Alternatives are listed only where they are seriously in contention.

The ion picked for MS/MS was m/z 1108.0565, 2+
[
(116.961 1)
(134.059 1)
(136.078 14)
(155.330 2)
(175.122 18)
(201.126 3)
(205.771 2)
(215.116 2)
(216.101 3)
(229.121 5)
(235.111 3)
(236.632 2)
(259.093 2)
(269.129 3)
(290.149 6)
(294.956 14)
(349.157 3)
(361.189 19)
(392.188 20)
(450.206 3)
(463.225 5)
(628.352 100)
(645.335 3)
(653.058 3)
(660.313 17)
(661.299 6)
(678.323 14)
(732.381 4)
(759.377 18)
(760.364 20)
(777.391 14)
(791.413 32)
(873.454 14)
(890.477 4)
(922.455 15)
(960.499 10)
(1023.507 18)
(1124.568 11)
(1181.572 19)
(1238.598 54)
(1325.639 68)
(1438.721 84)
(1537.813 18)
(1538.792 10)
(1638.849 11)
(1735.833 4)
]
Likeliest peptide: [+42.0106]-KTC[+57.0215]FVVLSNGILYQYPDR
Match probability: 0.90
Modified residues: acetylation on the N-terminus and carbamidomethylation on C3 | Explained intensity: 52% | Bond coverage: 7 of 17 | Protein: Pleckstrin homology domain-containing family M member 2 (PLEKHM2, Q8IWE5) | Taxon: Homo sapiens
Interpreted peaks: imm. Y at 136.078, y2 at 290.149, b5-H2O at 660.313, b5-NH3 at 661.299, b5 at 678.323, b6-H2O at 759.377, b6-NH3 at 760.364, b6 at 777.391, b7-NH3 at 873.454, b7 at 890.477, y9 at 1124.568, y10 at 1238.598, y11 at 1325.639, y12 at 1438.721, b13 at 1537.813

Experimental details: Source organism: Homo sapiens. Fragmentation technique: HCD.